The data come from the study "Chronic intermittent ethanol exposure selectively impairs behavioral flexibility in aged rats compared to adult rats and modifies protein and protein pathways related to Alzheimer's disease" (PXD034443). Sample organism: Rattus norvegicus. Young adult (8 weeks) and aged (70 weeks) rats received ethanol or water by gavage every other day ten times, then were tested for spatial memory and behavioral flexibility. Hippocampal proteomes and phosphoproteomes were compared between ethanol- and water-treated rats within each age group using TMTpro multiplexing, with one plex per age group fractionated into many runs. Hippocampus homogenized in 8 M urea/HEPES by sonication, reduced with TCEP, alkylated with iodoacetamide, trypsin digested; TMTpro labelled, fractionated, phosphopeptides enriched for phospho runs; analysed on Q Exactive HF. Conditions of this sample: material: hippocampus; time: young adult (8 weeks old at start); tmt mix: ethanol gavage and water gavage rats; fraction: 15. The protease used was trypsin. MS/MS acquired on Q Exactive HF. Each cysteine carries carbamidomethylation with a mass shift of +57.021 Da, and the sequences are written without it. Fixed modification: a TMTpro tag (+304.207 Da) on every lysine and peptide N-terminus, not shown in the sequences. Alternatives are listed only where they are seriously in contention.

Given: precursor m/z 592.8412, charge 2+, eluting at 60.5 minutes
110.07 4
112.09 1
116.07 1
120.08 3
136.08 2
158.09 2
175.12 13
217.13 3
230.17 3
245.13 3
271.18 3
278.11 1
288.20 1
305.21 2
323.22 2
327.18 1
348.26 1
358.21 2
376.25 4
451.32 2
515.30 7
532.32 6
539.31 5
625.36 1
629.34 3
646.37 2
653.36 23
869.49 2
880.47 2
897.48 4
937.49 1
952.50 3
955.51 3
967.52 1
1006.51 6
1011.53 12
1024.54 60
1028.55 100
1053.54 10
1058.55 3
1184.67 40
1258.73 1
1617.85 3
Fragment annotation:
175.12: y1 +R
288.20: y2 +L
532.32: y4 +PF
646.37: y5 +N
376.25: b1 +A
539.31: b2 +Y
653.36: b3 +N
897.48: b5 +PF
158.09: y1-NH3
271.18: y2-NH3
515.30: y4-NH3
629.34: y5-NH3
348.26: a1
625.36: a3
869.49: a5
1184.67: p
358.21: internal PFL
112.09: imm(R-NH3)
120.08: imm(F)
136.08: imm(Y)
305.21: tag ion
Sequences that fit:
1. AYNPFLR	99%
Elemental formula: C50[13C]7H86N12[15N]2O13 | Precursor mass error: +0.3 ppm | Matched intensity: 36% | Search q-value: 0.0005 | Order not shown by the fragments: P4-F5